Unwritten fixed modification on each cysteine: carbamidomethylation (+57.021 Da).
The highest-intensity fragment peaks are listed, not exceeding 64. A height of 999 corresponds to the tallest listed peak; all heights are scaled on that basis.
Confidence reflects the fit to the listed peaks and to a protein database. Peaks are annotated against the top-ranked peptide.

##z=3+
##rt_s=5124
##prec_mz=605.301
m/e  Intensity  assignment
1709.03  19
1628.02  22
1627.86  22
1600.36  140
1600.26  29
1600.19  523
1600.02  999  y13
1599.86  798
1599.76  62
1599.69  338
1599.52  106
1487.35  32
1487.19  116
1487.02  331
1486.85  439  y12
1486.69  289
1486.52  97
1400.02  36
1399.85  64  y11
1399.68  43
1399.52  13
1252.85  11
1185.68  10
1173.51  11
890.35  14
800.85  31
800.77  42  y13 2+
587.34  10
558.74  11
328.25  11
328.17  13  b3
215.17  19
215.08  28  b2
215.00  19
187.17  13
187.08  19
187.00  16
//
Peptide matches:
* DVISFNLDEYKDIDK | very likely
Mods: none
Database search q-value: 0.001
Source protein: Glucosamine-6-phosphate deaminase (nagB, Q6MSF4)
Residues: 60-74
Precursor neutral mass: 1812.881 Da

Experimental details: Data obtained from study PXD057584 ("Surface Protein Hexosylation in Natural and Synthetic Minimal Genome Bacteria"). Organisms in this study: Mycoplasmoides genitalium G37 and Mycoplasma mycoides subsp. capri str. GM12. The sample: strain: JCVI-Syn3A; material: membrane-enriched cell fraction; genotype: synthetic minimal genome; medium: SP4 medium with 3 mg/mL maltose; time: stationary phase; extract: trypsin/Lys-C digest, C18 cleanup. Cleavage enzyme: trypsin. Tandem mass spectra were obtained on LTQ Orbitrap Velos Pro. Low-resolution MS/MS; allow 0.5 m/z on fragment masses.